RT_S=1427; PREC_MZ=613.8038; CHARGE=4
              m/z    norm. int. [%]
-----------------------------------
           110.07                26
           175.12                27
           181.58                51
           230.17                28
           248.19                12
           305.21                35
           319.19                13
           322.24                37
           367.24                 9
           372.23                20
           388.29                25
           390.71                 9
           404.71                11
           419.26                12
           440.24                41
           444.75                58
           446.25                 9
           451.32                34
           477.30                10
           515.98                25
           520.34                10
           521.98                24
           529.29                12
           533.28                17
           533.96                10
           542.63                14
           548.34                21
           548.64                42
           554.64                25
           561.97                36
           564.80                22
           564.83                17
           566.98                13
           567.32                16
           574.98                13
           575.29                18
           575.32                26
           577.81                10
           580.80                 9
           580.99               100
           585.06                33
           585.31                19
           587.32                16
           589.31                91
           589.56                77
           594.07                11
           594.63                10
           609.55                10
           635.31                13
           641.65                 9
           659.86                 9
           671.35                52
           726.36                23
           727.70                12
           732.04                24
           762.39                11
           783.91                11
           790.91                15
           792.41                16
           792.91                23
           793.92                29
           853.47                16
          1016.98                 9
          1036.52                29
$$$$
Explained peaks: 451.32 y1 +K[TMTpro], 594.63 y12+++, 419.26 b1 +[TMTpro]-N, 671.35 b3 +HD, 404.71 b4++ +H, 1036.52 b6 +LD, 520.34 y2-H3PO4, 367.24 y4-H3PO4++, 659.86 y9-H3PO4++, 589.31 prec-H3PO4++++, 609.55 prec-NH3++++, 110.07 imm(H), 305.21 whole tag, 589.56 prec-H3PO4++++ isotope
Proposed sequence: [TMTpro]-NHDHLDQREGDRGS[Phospho]K[TMTpro]
ID confidence: 99%
PTMs: a TMTpro tag on the N-terminus, phosphorylation on S14 and a TMTpro tag on K15 | Formula: C85[13C]14H161N30[15N]4O36P | Theoretical neutral mass: 2451.1901 Da | Mass error: -1.6 ppm | Share of listed intensity explained: 27% | Bonds covered: 5 of 14 | Organism: Mus musculus

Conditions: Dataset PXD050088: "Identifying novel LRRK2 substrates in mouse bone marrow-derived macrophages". The material is from Mus musculus. The study asks how the Parkinson's disease-linked LRRK2 G2019S variant, and a kinase-dead D1994A mutant, change LRRK2 substrate phosphorylation in mouse bone marrow-derived macrophages after lysosomal damage. Wild-type and mutant macrophages, untreated or treated with LLOMe, were compared by TMTpro 16-plex proteomics and phosphoproteomics with four replicates per condition. Experimental condition: material: bone marrow-derived macrophages. The peptides result from digestion with trypsin. Mass spectrometer: Orbitrap Eclipse. Fragmentation method: HCD.